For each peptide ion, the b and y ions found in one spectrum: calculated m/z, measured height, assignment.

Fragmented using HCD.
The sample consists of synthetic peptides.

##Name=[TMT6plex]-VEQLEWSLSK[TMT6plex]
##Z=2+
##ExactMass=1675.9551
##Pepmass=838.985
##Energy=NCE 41
mass	relative abundance	Ion
329.239	0.71	b1
376.276	0.56	y1
458.281	0.87	b2
463.308	0.60	y2
576.392	0.27	y3
586.340	1.00	b3
663.424	0.44	y4
699.424	0.41	b4
828.466	0.62	b5
849.503	0.26	y5
978.546	0.12	y6
1014.546	0.13	b6
1091.630	0.06	y7
1101.578	0.11	b7
1219.688	0.02	y8
1348.731	0.02	y9
END

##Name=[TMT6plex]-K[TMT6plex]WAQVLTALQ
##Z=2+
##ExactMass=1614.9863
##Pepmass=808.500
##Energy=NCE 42
mass	relative abundance	Ion
147.076	0.38	y1
260.160	0.14	y2
536.339	1.00	b5^2+
587.428	0.22	b1
592.881	0.48	b6^2+
643.405	0.21	b7^2+
678.924	0.02	b8^2+
773.507	0.09	b2
844.545	0.14	b3
972.603	0.26	b4
1071.672	0.10	b5
1184.756	0.05	b6
1285.803	0.02	b7
END

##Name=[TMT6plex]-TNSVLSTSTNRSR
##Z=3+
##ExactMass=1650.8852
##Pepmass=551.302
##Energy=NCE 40
mass	relative abundance	Ion
175.119	0.28	y1
209.630	0.01	y3^2+
262.151	0.11	y2
266.651	0.06	y4^2+
317.175	0.04	y5^2+
331.218	0.08	b1
360.691	0.06	y6^2+
411.215	0.07	y7^2+
418.252	0.02	y3
445.261	0.23	b2
454.731	0.09	y8^2+
511.273	0.09	y9^2+
532.293	1.00	b3
560.807	0.03	y10^2+
604.323	0.05	y11^2+
631.361	0.70	b4
633.343	0.05	y5
661.345	0.11	y12^2+
695.878	0.05	b11^2+
720.375	0.07	y6
739.394	0.12	b12^2+
744.445	0.17	b5
821.422	0.04	y7
831.477	0.05	b6
908.454	0.08	y8
1021.539	0.03	y9
1120.605	0.01	y10
END

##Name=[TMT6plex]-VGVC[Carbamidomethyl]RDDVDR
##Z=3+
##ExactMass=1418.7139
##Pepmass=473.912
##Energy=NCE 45
mass	relative abundance	Ion
175.119	1.00	y1
290.146	0.09	y2
329.239	0.19	b1
386.260	0.63	b2
389.214	0.32	y3
401.234	0.02	b5^2+
458.747	0.06	b6^2+
485.328	0.24	b3
504.241	0.17	y4
516.261	0.23	b7^2+
546.249	0.03	y9^2+
619.268	0.12	y5
623.308	0.02	b9^2+
645.359	0.04	b4
935.400	0.02	y7
1091.490	0.01	y9
END

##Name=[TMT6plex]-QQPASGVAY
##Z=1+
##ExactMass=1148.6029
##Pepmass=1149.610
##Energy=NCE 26
mass	relative abundance	Ion
358.229	0.23	b1
486.287	1.00	b2
583.340	0.05	b3
654.377	0.27	b4
664.330	0.34	y7
741.409	0.34	b5
792.389	0.14	y8
798.431	0.29	b6
897.499	0.87	b7
968.536	0.75	b8
END

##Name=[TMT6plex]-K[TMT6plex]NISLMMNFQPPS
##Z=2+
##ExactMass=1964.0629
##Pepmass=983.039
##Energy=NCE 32
mass	relative abundance	Ion
203.103	0.37	y2
300.155	1.00	y3
573.359	0.18	b6^2+
587.428	0.05	b1
638.880	0.17	b7^2+
695.901	0.42	b8^2+
701.471	0.04	b2
769.435	0.22	b9^2+
814.555	0.05	b3
833.465	0.23	b10^2+
901.587	0.04	b4
1014.671	0.06	b5
1145.712	0.07	b6
1276.752	0.05	b7
1390.795	0.07	b8
1537.864	0.05	b9
1665.922	0.08	b10
END

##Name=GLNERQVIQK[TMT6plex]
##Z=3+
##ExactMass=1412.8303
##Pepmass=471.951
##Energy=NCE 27
mass	relative abundance	Ion
171.113	0.08	b2
252.671	0.04	y2^2+
285.156	0.03	b3
309.213	0.06	y3^2+
349.683	0.05	b6^2+
376.276	0.39	y1
399.217	0.16	b7^2+
500.827	0.06	y6^2+
504.334	1.00	y2
565.348	0.16	y7^2+
570.299	0.02	b5
617.418	0.23	y3
622.370	0.89	y8^2+
698.358	0.13	b6
797.426	0.39	b7
910.510	0.07	b8
END

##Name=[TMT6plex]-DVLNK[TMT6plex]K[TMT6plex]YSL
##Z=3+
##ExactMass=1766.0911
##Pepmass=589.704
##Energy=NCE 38
mass	relative abundance	Ion
219.134	0.04	y2
345.197	1.00	b1
444.266	0.46	b2
514.829	0.17	b5^2+
548.860	0.17	y5^2+
557.350	0.35	b3
605.882	0.27	y6^2+
662.424	0.28	y7^2+
671.393	0.14	b4
711.958	0.58	y8^2+
739.455	0.29	y4
1028.651	0.03	b5
1210.756	0.04	y6
END

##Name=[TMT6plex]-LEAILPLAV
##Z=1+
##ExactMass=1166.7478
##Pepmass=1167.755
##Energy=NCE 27
mass	relative abundance	Ion
343.254	0.04	b1
399.260	0.05	y4
472.297	0.08	b2
512.344	0.03	y5
543.334	0.19	b3
656.418	0.56	b4
769.502	1.00	b5
866.555	0.02	b6
979.639	0.07	b7
1050.676	0.07	b8
END

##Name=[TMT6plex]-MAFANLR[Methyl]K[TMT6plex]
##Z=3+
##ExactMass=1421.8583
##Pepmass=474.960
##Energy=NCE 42
mass	relative abundance	Ion
273.700	0.01	y2^2+
330.242	0.02	y3^2+
361.211	0.41	b1
376.276	1.00	y1
387.263	0.03	y4^2+
422.782	0.04	y5^2+
432.248	0.72	b2
496.316	0.07	y6^2+
524.302	0.02	b7^2+
531.835	0.15	y7^2+
579.316	0.60	b3
650.353	0.39	b4
764.396	0.31	b5
773.519	0.02	y4
844.557	0.03	y5
877.480	0.05	b6
991.625	0.03	y6
1062.662	0.03	y7
END

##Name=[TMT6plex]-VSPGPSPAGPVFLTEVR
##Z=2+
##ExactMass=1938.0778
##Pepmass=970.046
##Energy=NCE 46
mass	relative abundance	Ion
175.119	0.66	y1
274.187	0.60	y2
329.239	1.00	b1
403.230	0.08	y3
416.271	0.64	b2
504.278	0.09	y4
513.323	0.03	b3
570.345	0.30	b4
617.362	0.10	y5
667.398	0.01	b5
754.430	0.25	b6
764.430	0.13	y6
851.482	0.01	b7
863.499	0.04	y7
922.520	0.07	b8
960.551	0.09	y8
979.541	0.17	b9
1017.573	0.13	y9
1088.610	0.08	y10
1175.662	0.02	b11
1185.663	0.15	y11
1272.695	0.03	y12
1369.747	0.03	y13
1426.769	0.03	y14
1523.822	0.04	y15
1610.854	0.01	y16
END

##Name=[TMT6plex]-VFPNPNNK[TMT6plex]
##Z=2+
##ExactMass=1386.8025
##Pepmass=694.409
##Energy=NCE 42
mass	relative abundance	Ion
329.239	1.00	b1
351.211	0.04	y4^2+
376.276	0.23	y1
476.307	0.46	b2
490.319	0.18	y2
573.360	0.02	b3
604.362	0.11	y3
687.403	0.12	b4
701.414	0.57	y4
815.457	0.09	y5
912.510	0.14	y6
1059.578	0.05	y7
END

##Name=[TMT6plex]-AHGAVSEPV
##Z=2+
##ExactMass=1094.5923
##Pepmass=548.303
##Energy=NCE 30
mass	relative abundance	Ion
118.086	0.02	y1
215.139	1.00	y2
283.666	0.05	b4^2+
333.200	0.11	b5^2+
344.182	0.02	y3
376.716	0.09	b6^2+
438.266	0.03	b2
441.238	0.26	b7^2+
489.764	0.13	b8^2+
566.325	0.09	b4
665.393	0.19	b5
752.425	0.08	b6
881.468	0.88	b7
END

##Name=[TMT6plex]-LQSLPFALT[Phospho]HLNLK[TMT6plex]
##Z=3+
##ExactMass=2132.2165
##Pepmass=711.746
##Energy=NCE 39
mass	relative abundance	Ion
343.254	0.19	b1
376.276	0.57	y1
427.276	0.24	y5^2+
471.313	0.16	b2
489.360	0.34	y2
558.345	0.43	b3
603.403	0.96	y3
671.429	1.00	b4
716.487	0.61	y4
768.482	0.03	b5
853.546	0.14	y5
915.550	0.23	b6
986.587	0.29	b7
1099.671	0.08	b8
END